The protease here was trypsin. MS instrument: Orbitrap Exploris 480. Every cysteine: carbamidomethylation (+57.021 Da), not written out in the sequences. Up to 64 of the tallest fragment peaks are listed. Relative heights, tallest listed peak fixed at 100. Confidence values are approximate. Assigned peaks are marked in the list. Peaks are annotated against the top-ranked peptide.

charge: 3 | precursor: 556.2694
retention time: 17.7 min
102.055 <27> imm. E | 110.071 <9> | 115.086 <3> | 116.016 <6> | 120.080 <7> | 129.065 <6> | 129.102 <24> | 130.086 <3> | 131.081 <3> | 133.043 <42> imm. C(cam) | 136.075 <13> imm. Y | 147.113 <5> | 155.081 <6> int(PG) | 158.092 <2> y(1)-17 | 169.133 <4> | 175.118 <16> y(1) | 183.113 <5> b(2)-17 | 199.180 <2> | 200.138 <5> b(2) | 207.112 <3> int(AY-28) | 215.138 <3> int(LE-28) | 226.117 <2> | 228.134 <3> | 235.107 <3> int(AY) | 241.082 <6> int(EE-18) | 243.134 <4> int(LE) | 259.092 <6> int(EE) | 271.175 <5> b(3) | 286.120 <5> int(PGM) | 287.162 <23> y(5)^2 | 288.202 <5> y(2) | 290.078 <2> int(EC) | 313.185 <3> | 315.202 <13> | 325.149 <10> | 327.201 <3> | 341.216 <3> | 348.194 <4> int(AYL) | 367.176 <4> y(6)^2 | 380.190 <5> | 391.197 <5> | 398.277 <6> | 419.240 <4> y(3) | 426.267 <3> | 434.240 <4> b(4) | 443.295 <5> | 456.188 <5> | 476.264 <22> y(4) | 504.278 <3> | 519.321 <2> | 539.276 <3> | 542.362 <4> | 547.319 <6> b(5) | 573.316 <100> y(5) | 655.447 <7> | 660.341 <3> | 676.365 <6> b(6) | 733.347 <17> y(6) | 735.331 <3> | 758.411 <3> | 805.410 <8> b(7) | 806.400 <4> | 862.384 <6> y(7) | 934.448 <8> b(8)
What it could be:
1. AKAYLEEECPGMLR | high, 99%
Mods: only the fixed ones; Elemental formula: C71H115N19O23S2; Mass error: +0.5 ppm; Intensity explained: 69%; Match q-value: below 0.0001; Neutral mass: 1665.786 Da